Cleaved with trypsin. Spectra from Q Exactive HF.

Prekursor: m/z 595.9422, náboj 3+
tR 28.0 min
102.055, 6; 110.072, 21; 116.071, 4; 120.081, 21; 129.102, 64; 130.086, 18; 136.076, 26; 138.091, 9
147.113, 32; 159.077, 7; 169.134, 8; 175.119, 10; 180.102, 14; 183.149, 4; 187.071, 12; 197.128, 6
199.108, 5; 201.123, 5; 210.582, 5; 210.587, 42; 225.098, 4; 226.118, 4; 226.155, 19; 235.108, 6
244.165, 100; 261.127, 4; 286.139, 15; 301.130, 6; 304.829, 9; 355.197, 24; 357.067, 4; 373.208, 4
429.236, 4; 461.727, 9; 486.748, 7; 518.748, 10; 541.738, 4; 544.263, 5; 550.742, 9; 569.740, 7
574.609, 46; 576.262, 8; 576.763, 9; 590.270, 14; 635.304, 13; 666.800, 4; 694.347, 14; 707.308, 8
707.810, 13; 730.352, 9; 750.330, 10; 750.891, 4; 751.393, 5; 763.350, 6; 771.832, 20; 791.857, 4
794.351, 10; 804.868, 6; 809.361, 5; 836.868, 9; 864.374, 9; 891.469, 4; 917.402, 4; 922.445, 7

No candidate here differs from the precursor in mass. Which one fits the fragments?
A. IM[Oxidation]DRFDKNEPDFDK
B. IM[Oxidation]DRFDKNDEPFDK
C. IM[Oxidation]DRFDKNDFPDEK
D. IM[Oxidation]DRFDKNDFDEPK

Choose D, IM[Oxidation]DRFDKNDFDEPK.

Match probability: 0.99
Fragment ions:
147.113	y1
244.165	y2
373.208	y3
635.304	y5
750.330	y6
864.374	y7
763.350	y12^2+
836.868	y13^2+
261.127	b2
794.351	b6
922.445	b7
461.727	b7^2+
518.748	b8^2+
576.262	b9^2+
707.308	b11^2+
771.832	b12^2+
129.102	y1-18
130.086	y1-17
226.155	y2-18
355.197	y3-18
804.868	y13-64^2+
197.128	b2-64
730.352	b6-64
574.609	parent-64^3+
590.270	parent-17^3+
102.055	E immonium
120.081	F immonium
576.763	b9^2+ 13C
707.810	b11^2+ 13C